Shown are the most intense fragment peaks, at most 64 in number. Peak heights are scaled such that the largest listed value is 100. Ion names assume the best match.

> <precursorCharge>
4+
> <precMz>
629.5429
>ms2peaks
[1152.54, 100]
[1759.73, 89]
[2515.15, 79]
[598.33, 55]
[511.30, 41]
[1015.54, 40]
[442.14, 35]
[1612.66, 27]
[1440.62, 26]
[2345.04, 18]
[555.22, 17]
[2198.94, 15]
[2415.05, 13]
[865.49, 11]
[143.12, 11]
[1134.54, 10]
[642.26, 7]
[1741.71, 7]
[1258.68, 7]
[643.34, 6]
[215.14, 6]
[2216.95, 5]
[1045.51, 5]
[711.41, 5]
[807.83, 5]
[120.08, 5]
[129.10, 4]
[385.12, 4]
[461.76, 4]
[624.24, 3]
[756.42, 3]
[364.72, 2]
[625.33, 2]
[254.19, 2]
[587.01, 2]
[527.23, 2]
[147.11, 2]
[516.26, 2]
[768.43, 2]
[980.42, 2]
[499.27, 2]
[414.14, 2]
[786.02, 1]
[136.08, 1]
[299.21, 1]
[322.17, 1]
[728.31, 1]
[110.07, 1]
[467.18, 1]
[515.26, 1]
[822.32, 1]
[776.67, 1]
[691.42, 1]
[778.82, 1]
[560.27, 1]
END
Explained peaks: {"1759.73": "y14", "2515.15": "prec", "1612.66": "y13", "1440.62": "y11", "2198.94": "y18-H2O", "1741.71": "y14-H2O", "643.34": "b5", "2216.95": "y18", "120.08": "Imm-F", "129.10": "y1-H2O", "756.42": "b6", "625.33": "b5-H2O", "147.11": "y1", "516.26": "y4", "980.42": "y16++", "299.21": "b2", "322.17": "b5++", "110.07": "Imm-H"}
Sequences that fit:
* LK(cam)EQSIFGDHRDEEEETHMK (20%)
* (cam)-LKEQSIFGDHRDEEEETHMK (20%)
Positional isomers that this scan does not fully resolve.
Observed mass: 2514.142 Da

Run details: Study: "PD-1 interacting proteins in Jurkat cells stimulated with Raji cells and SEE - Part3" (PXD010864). Derived from Homo sapiens. Peptides were produced with trypsin as the protease. Analysis was carried out on Orbitrap Fusion Lumos. Peaks come from MaxQuant's processed lists, in which most multiply charged fragments are given as 1+.